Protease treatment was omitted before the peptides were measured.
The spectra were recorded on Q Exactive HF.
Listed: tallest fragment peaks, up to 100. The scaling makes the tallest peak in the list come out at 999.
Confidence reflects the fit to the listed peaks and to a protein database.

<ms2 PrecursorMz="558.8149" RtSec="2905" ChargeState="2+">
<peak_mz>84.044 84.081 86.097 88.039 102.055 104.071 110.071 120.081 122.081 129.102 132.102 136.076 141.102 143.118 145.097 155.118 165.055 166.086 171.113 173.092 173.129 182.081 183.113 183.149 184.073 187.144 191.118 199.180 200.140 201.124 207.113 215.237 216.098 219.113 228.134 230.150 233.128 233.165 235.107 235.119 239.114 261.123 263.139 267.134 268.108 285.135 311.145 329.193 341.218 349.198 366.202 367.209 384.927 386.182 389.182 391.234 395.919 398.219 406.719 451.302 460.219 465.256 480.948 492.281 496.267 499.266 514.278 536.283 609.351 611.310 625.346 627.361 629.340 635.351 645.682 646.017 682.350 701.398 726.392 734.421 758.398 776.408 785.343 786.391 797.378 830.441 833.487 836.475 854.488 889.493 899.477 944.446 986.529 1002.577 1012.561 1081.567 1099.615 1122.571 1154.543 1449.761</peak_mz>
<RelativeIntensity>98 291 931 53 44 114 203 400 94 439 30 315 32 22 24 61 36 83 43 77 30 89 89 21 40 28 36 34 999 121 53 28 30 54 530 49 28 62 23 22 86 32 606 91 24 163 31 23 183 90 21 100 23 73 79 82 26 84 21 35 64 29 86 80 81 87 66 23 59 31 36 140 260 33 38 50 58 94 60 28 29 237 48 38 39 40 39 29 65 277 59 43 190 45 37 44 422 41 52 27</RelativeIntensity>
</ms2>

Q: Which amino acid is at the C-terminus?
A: That is phenylalanine (F).

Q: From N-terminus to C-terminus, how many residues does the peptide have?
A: The peptide has 9 residues.

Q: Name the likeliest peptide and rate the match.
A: NIIFHTKPF (0.99)

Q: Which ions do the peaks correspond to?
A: 84.081 is immonium K-17 | 86.097 is immonium L/I | 110.071 is immonium H | 120.081 is immonium F | 166.086 is y1 | 200.140 is a2 | 228.134 is b2 | 230.150 is TK internal | 239.114 is HT internal | 263.139 is y2 | 285.135 is FH internal | 341.218 is b3 | 349.198 is HTK-18 internal | 367.209 is HTK internal | 386.182 is FHT internal | 391.234 is y3 | 398.219 is IFH internal | 492.281 is y4 | 499.266 is IFHT internal | 514.278 is FHTK internal | 625.346 is b5 | 629.340 is y5 | 726.392 is b6 | 758.398 is y6-18 | 776.408 is y6 | 836.475 is b7-18 | 854.488 is b7 | 889.493 is y7 | 1002.577 is y8

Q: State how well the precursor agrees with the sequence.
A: m/z (calc) = 558.8137; error = +2.2 ppm.